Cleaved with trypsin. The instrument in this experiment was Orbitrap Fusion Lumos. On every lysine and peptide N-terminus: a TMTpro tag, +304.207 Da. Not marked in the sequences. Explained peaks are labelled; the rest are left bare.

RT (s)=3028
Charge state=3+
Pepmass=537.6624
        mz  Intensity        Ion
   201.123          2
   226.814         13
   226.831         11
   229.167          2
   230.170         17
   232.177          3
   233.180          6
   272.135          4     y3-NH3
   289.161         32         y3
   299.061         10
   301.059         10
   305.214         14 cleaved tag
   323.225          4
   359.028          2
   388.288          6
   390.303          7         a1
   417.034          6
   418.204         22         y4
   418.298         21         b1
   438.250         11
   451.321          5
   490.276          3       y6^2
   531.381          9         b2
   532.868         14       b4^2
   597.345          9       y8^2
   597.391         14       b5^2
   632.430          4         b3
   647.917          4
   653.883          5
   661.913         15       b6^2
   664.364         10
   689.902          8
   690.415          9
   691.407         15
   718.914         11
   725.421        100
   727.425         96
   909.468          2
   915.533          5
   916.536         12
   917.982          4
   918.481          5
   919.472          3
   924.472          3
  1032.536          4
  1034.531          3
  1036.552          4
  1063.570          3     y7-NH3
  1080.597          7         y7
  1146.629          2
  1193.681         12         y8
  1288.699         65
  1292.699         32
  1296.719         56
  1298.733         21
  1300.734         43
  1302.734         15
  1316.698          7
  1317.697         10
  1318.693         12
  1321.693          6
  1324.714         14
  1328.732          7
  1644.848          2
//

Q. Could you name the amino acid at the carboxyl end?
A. Arginine [R].

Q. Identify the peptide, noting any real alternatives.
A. ILTKEEGGR
Reliability: high, 99%

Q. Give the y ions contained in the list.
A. y3, y4, y6, y7 and y8.

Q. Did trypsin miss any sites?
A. The number of missed sites is 1: after K4.